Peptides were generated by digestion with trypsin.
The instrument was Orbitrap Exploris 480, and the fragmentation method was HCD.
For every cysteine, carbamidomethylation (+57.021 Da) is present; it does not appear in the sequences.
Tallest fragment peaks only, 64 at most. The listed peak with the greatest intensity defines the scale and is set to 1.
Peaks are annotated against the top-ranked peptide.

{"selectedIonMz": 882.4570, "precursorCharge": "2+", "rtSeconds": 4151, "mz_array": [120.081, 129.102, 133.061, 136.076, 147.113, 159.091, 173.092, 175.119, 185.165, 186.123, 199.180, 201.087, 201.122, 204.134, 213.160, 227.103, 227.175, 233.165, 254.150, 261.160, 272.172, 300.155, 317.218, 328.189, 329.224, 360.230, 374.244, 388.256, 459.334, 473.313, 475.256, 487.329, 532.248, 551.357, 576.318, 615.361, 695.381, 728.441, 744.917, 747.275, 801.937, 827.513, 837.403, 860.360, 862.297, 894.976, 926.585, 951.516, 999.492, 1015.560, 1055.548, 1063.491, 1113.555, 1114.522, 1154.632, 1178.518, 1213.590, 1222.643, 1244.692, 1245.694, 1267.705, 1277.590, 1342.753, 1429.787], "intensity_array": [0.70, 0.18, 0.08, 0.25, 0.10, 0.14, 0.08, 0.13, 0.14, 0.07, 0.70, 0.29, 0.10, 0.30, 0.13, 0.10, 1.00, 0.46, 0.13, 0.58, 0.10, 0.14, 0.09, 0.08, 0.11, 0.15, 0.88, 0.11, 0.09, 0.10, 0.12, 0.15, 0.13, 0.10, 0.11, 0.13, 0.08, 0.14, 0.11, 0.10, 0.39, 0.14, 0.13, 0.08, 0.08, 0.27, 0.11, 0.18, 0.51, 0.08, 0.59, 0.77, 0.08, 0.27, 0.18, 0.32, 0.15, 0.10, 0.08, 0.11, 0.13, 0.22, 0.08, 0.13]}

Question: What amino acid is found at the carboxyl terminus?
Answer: K, that is, lysine.

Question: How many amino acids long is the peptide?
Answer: Its length is 16 residues.

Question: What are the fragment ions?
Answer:
147.11  y1 +K
204.13  y2 +G
317.22  y3 +I
388.26  y4 +A
576.32  y6 +GM
837.40  y8 +NM(+15.99)
1063.49  y10 +PE
532.25  y10++
1178.52  y11 +D
1277.59  y12 +V
227.18  b2 +II
374.24  b3 +F
487.33  b4 +L
129.10  y1-H2O
186.12  y2-H2O
999.49  y10-CH4SO
1114.52  y11-CH4SO
1213.59  y12-CH4SO
199.18  a2
459.33  a4
185.17  internal-LV-CO
213.16  internal-LV
227.10  internal-PE
233.17  internal-IF-CO
261.16  internal-IF
328.19  internal-LVD
360.23  internal-FLV
473.31  internal-IFLV
475.26  internal-FLVD
120.08  immonium F

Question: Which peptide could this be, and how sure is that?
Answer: IIFLVDPENM(+15.99)GMAIGK, probability 95%